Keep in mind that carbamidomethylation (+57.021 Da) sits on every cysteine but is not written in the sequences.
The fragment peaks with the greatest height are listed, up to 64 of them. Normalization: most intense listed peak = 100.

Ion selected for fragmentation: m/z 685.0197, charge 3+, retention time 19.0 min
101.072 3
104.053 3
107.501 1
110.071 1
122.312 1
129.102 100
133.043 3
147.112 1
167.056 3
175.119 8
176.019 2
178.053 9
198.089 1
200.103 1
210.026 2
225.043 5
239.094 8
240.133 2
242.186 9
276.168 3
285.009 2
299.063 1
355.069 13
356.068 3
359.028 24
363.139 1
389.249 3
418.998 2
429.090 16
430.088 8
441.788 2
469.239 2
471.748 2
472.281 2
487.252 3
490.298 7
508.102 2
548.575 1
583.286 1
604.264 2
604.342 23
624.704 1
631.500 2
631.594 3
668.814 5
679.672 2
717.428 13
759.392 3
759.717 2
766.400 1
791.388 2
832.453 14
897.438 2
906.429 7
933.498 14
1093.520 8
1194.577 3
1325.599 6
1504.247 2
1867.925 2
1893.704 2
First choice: LKTEKQMTCTDINTLTR (prob. 99%)
Elemental formula: C84H149N25O30S2; Precursor error: +1.4 ppm; Intensity explained: 37%; Taxon: Homo sapiens; Precursor neutral mass: 2052.037 Da; Order not fixed by the main ion series: L1-K2, T3-E4, K5-Q6
Explained peaks:
101.072 3 imm(Q)
104.053 3 imm(M)
107.501 1 ?
110.071 1 ?
122.312 1 ?
129.102 100 ?
133.043 3 imm(C(cam))
147.112 1 ?
167.056 3 ?
175.119 8 y1
176.019 2 ?
178.053 9 ?
198.089 1 ?
200.103 1 ?
210.026 2 ?
225.043 5 ?
239.094 8 ?
240.133 2 ?
242.186 9 b2
276.168 3 y2
285.009 2 ?
299.063 1 ?
355.069 13 ?
356.068 3 ?
359.028 24 ?
363.139 1 ?
389.249 3 y3
418.998 2 ?
429.090 16 ?
430.088 8 ?
441.788 2 ?
469.239 2 ?
471.748 2 ?
472.281 2 b4
487.252 3 int TEKQ
490.298 7 y4
508.102 2 ?
548.575 1 ?
583.286 1 ?
604.264 2 ?
604.342 23 y5
624.704 1 ?
631.500 2 ?
631.594 3 ?
668.814 5 b11^2
679.672 2 ?
717.428 13 y6
759.392 3 ?
759.717 2 ?
766.400 1 ?
791.388 2 y13^2
832.453 14 y7
897.438 2 y15-H2O^2
906.429 7 y15^2
933.498 14 y8
1093.520 8 y9
1194.577 3 y10
1325.599 6 y11
1504.247 2 ?
1867.925 2 ?
1893.704 2 ?

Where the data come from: The sample is from Homo sapiens. Recorded for this sample: material: ejaculated spermatozoa. Digestion enzyme: trypsin. Fragmentation was done with HCD.